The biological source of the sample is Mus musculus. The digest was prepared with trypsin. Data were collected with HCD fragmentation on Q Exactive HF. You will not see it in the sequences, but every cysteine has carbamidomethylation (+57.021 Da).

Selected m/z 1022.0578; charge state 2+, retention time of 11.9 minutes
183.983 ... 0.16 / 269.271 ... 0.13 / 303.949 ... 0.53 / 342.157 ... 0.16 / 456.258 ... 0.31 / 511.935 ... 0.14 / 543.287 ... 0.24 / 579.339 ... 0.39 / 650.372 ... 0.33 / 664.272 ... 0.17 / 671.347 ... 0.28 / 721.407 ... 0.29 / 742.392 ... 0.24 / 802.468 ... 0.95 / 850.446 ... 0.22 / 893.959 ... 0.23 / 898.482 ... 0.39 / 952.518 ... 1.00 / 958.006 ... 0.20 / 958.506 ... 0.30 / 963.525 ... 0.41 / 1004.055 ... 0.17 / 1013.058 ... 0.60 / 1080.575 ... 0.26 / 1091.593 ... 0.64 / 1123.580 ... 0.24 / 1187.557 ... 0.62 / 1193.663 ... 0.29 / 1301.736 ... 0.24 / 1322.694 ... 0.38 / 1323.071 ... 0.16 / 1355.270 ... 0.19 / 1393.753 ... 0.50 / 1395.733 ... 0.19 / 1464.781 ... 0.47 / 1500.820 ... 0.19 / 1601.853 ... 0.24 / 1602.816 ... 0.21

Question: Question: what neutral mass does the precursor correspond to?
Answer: 2042.101 Da, where the mass equals 2 times (m/z − 1.00728).

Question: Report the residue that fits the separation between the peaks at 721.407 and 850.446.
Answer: The gap equals 129.039 and corresponds to glutamate (E), which has a residue mass of 129.043.

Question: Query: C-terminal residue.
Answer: K, that is, lysine.

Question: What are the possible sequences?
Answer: {"KKGQHAAEIQPLAQSHATK": "99%"}

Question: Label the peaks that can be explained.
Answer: 456.258 -> y4; 543.287 -> y5; 671.347 -> y6; 742.392 -> y7; 952.518 -> y9; 1080.575 -> y10; 1193.663 -> y11; 1322.694 -> y12; 1393.753 -> y13; 1464.781 -> y14; 1601.853 -> y15; 893.959 -> y17(2+); 958.006 -> y18(2+); 579.339 -> b5; 650.372 -> b6; 721.407 -> b7; 850.446 -> b8; 963.525 -> b9; 1091.593 -> b10; 1301.736 -> b12; 1500.820 -> b14; 898.482 -> b17(2+); 1013.058 -> precursor-H2O(2+); 958.506 -> y18(2+) isotope

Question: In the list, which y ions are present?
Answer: y4, y5, y6, y7, y9, y10, y11, y12, y13, y14, y15, y17 and y18.

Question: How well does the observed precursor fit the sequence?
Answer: Error -0.5 ppm vs. calculated m/z 1022.0583.

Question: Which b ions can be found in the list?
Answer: b5, b6, b7, b8, b9, b10, b12, b14 and b17.